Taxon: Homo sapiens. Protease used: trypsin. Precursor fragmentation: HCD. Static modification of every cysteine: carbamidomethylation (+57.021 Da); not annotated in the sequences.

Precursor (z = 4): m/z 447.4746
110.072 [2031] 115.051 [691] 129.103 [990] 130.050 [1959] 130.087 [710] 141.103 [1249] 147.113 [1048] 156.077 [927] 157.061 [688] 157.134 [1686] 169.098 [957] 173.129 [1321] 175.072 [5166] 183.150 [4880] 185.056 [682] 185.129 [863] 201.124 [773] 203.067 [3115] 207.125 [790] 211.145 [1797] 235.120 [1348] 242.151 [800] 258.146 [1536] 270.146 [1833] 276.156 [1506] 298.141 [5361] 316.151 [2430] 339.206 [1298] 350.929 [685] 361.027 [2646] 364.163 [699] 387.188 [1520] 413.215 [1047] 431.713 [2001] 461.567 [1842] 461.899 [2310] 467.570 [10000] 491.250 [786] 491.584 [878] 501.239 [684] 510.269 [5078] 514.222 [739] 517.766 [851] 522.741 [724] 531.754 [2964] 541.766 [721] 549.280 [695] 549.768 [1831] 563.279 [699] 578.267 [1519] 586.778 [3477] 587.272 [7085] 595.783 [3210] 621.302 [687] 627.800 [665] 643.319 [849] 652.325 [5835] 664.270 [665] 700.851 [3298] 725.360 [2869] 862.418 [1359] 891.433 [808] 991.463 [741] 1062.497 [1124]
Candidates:
- DSLAPLQAEHSQPHEK (confident, 99%)
Elemental formula: C76H119N23O27
Precursor error: +2.6 ppm
Explained intensity: 80%
Protein's organism: Homo sapiens
Residues the ladder does not order: D1-S2, S11-Q12
Labelled peaks: 147.113 y(1); 276.156 y(2); 413.215 y(3); 510.269 y(4); 725.360 y(6); 862.418 y(7); 431.713 y(7)(2+); 991.463 y(8); 1062.497 y(9); 531.754 y(9)(2+); 595.783 y(10)(2+); 652.325 y(11)(2+); 700.851 y(12)(2+); 467.570 y(12)(3+); 491.250 y(13)(3+); 203.067 b(2); 316.151 b(3); 387.188 b(4); 129.103 y(1)-H2O; 130.087 y(1)-NH3; 258.146 y(2)-H2O; 621.302 y(5)-NH3; 586.778 y(10)-H2O(2+); 587.272 y(10)-NH3(2+); 643.319 y(11)-H2O(2+); 185.056 b(2)-H2O; 298.141 b(3)-H2O; 175.072 a(2); 141.103 int AP-CO; 157.134 int LA-CO; 169.098 int AP; 173.129 int SL-CO; 183.150 int PL-CO; 185.129 int LA; 201.124 int SL; 207.125 int PH-CO; 211.145 int PL; 235.120 int PH; 242.151 int LQ; 339.206 int PLQ; 364.163 int PHE; 110.072 immonium H; 491.584 y(13)(3+)+i